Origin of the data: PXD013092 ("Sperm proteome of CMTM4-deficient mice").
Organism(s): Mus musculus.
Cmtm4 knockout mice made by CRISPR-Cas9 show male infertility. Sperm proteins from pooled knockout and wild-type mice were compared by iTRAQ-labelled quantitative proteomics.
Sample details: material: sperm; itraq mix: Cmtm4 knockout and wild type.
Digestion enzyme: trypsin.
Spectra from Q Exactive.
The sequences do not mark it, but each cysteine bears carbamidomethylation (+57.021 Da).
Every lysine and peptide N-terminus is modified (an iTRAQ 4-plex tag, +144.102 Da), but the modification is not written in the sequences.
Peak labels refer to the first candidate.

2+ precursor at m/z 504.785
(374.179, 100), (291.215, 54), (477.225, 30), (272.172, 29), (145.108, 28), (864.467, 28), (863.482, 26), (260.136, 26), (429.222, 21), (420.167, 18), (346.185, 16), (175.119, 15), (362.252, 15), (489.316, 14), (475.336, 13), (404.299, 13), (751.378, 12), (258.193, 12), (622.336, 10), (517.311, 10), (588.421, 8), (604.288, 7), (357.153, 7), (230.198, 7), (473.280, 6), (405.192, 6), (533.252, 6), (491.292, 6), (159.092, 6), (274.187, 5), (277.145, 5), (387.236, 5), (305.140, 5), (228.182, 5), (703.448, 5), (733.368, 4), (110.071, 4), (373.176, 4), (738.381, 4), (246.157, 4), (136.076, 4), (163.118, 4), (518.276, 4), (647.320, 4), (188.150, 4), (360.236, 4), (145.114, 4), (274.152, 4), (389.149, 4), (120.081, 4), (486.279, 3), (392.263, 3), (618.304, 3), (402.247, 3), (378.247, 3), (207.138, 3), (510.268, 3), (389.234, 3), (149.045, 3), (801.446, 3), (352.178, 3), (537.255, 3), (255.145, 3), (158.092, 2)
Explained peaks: 291.22 y_1 +K | 362.25 y_2 +A | 491.29 y_3 +E | 346.19 b_2 +NS | 518.28 b_4 +TA | 647.32 b_5 +E | 274.19 y_1-NH3 | 473.28 y_3-H2O | 429.22 b_3-H2O | 145.11 whole tag
Call: NSTAEAK (0.70); alternatively something else (0.30)
Neutral mass: 1007.555 Da